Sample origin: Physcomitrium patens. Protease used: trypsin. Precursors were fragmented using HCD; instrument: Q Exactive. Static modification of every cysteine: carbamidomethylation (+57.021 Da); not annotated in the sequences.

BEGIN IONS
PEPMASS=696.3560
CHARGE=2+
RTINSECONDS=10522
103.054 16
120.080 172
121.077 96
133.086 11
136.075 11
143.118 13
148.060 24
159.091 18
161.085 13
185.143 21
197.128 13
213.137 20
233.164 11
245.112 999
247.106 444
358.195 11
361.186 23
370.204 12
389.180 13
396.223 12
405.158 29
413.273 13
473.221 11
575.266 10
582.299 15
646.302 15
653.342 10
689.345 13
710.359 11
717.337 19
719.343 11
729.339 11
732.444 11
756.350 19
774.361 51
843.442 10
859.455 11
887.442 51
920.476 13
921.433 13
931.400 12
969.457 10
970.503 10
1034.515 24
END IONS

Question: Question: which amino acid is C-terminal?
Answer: E = glutamate.

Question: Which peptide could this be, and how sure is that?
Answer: WAM[Oxidation]LGAAGIFIPE
Match probability: 0.99

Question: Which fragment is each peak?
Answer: 120.080 immonium F | 148.060 y(1) | 159.091 immonium W | 245.112 y(2) | 358.195 y(3) | 405.158 b(3) | 575.266 b(5) | 582.299 b(6)-CH4SO | 646.302 b(6) | 653.342 b(7)-CH4SO | 689.345 a(7) | 710.359 b(8)-CH4SO | 717.337 b(7) | 756.350 b(8)-H2O | 774.361 b(8) | 887.442 b(9) | 1034.515 b(10)

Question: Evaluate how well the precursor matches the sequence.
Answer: By calculation the m/z is 696.3550, which means an error of +1.4 ppm.

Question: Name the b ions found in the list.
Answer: b3, b5, b6, b7, b8, b9 and b10.